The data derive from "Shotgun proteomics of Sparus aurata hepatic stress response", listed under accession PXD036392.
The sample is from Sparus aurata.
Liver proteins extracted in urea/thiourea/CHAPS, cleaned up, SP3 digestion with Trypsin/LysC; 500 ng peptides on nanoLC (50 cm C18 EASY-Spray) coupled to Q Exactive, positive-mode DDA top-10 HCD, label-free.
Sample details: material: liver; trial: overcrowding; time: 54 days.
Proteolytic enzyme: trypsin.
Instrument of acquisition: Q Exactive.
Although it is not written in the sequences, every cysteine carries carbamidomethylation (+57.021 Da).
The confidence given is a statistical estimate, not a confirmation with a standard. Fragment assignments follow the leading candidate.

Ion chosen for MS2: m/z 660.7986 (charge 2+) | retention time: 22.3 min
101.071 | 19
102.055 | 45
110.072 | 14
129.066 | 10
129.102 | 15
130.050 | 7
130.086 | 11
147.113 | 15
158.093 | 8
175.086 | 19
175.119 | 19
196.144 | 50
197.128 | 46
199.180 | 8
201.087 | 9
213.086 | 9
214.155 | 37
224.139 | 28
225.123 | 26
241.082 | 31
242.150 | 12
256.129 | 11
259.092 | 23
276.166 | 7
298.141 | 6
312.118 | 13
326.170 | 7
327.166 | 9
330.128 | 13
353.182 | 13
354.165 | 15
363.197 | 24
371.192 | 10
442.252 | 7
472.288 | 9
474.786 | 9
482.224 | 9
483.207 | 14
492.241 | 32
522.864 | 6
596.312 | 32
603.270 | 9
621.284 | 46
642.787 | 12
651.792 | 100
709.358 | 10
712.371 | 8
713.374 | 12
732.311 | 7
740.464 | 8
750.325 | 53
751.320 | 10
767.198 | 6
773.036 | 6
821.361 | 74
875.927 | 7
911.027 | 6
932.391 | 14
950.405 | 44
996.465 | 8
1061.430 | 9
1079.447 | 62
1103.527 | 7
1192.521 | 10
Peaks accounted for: 175.119 y1 +R, 276.166 y2 +T, 363.197 y3 +S, 492.241 y4 +E, 621.284 y5 +E, 750.325 y6 +E, 821.361 y7 +A, 950.405 y8 +E, 1079.447 y9 +E, 1192.521 y10 +L, 242.150 b2 +QL, 371.192 b3 +E, 158.093 y1-17, 603.270 y5-18, 732.311 y6-18, 932.391 y8-18, 1061.430 y9-18, 224.139 b2-18, 225.123 b2-17, 353.182 b3-18, 354.165 b3-17, 482.224 b4-18, 483.207 b4-17, 101.071 a1, 214.155 a2, 651.792 p-18^2+, 201.087 internal EA, 241.082 internal EE-18, 259.092 internal EE, 312.118 internal EEA-18, 330.128 internal EEA, 102.055 immonium E
Proposed sequence: QLEEAEEESTR
How sure: 0.99
Close rivals: nothing close
Mods: none; Share of listed intensity explained: 68%; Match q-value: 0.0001; From protein: Myosin heavy chain 10 (MYH10, A0A671UJA6); Protein's organism: Sparus aurata; Order taken from the database: none